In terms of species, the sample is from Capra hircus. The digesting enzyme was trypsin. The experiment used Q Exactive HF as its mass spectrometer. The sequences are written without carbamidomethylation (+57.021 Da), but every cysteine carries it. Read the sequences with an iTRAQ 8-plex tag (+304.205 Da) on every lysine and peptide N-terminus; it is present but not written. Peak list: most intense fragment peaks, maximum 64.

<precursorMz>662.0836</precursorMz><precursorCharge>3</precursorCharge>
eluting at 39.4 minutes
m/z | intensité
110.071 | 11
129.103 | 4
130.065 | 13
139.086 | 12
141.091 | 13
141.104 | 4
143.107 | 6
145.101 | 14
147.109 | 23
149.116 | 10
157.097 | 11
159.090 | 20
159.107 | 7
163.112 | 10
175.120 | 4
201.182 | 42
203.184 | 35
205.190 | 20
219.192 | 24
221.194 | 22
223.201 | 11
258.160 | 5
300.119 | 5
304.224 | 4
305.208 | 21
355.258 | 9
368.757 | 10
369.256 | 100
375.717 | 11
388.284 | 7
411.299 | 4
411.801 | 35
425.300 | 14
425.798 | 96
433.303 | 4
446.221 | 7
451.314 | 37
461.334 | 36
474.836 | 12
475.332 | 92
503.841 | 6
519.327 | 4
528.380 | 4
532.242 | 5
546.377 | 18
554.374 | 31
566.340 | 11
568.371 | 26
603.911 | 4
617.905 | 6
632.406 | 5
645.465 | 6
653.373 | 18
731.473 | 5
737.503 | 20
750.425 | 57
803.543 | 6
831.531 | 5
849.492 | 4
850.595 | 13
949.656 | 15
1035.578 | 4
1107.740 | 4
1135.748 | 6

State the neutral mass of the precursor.
First m/z − 1.00728, then × 3: 1983.229 Da.

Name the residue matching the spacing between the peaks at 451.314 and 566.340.
The gap is 115.026, which matches aspartate (D), residue mass 115.027.

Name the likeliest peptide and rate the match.
- KLVWVPSDK, confident

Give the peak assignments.
| m/z | ion |
|---|---|
| 451.314 | y1 |
| 566.340 | y2 |
| 653.373 | y3 |
| 750.425 | y4 |
| 375.717 | y4 2+ |
| 849.492 | y5 |
| 1035.578 | y6 |
| 737.503 | b1 |
| 369.256 | b1 2+ |
| 850.595 | b2 |
| 425.798 | b2 2+ |
| 949.656 | b3 |
| 475.332 | b3 2+ |
| 1135.748 | b4 |
| 568.371 | b4 2+ |
| 617.905 | b5 2+ |
| 433.303 | y1-H2O |
| 1107.740 | a4 |
| 159.090 | Imm-W |
| 305.208 | cleaved tag |

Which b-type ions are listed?
b1, b2, b3, b4 and b5.

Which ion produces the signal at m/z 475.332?
Peak m/z 475.332 -> b3 2+: the first 3 residues (KLV), charge 2+.